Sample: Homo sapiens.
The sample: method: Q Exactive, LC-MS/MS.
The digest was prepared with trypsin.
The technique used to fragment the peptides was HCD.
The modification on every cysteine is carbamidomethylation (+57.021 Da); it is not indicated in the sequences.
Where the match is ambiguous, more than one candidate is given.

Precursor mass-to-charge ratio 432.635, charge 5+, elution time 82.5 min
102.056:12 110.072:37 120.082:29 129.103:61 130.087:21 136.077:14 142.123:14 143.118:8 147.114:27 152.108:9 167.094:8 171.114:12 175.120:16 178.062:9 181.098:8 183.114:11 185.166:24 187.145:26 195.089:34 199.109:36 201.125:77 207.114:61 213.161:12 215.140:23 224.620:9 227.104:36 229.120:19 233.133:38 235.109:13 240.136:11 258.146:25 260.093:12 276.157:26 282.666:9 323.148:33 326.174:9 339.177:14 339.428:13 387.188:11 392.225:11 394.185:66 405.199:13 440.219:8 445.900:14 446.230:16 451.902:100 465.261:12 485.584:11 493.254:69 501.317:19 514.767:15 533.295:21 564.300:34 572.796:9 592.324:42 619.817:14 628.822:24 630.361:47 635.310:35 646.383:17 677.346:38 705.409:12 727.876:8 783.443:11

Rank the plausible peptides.
GHQAVVLTPEVNMHIKEEK (confidence 99%)

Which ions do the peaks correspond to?
451.90: y11³⁺, 201.13: internal EV-CO, 493.25: b5, 394.19: b4, 129.10: y1-H2O, 592.32: b6, 677.35: y11²⁺, 110.07: imm H, 227.10: internal PE, 199.11: internal TP, 195.09: b2, 564.30: y9²⁺, 323.15: b3, 147.11: y1, 276.16: y2, 187.15: internal LT-CO, 258.15: y2-H2O, 628.82: y10²⁺, 185.17: internal VL-CO, 215.14: internal LT, 533.30: y4, 130.09: y1-NH3, 229.12: internal EV, 646.38: y5, 514.77: y8²⁺, 619.82: y10-H2O²⁺, 405.20: y3, 213.16: internal VL, 171.11: internal AV, 705.41: b7, 465.26: a5, 102.06: imm E, 392.23: y6²⁺, 783.44: y6, 485.58: y12³⁺, 387.19: y3-H2O, 326.17: internal PEV, 181.10: internal TP-H2O, 167.09: a2, 727.88: y12²⁺, 440.22: internal PEVN, 143.12: internal AV-CO